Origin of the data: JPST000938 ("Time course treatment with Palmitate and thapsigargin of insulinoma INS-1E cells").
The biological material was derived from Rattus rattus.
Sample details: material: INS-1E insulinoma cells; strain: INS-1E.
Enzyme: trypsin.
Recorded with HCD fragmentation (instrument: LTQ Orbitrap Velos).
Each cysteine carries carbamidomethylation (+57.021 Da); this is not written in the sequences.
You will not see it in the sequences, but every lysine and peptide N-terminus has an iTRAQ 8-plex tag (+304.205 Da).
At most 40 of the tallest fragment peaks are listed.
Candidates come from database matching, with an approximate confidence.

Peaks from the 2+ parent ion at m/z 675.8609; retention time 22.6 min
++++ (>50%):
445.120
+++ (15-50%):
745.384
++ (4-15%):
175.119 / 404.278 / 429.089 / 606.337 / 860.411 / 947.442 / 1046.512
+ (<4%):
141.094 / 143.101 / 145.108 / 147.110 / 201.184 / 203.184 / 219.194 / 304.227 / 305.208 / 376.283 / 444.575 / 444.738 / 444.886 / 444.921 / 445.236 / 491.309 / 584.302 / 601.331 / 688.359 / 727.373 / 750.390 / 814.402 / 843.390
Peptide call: VSN[+0.9840]GSPSLER
Estimated confidence: confident
Mods: deamidation on N3
Formula: C49[13C]7H95N16[15N]O21
Backbone bonds with an ion: 6 of 9
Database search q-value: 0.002
Stretches of unproven order: P6-E9
Fragment assignments: 175.119 -> y1 | 305.208 -> whole tag | 376.283 -> a1 | 404.278 -> b1 | 491.309 -> b2 | 584.302 -> y5-NH3 | 601.331 -> y5 | 606.337 -> b3 | 688.359 -> y6 | 727.373 -> y7-H2O | 745.384 -> y7 | 750.390 -> b5 | 843.390 -> y8-NH3 | 860.411 -> y8 | 947.442 -> y9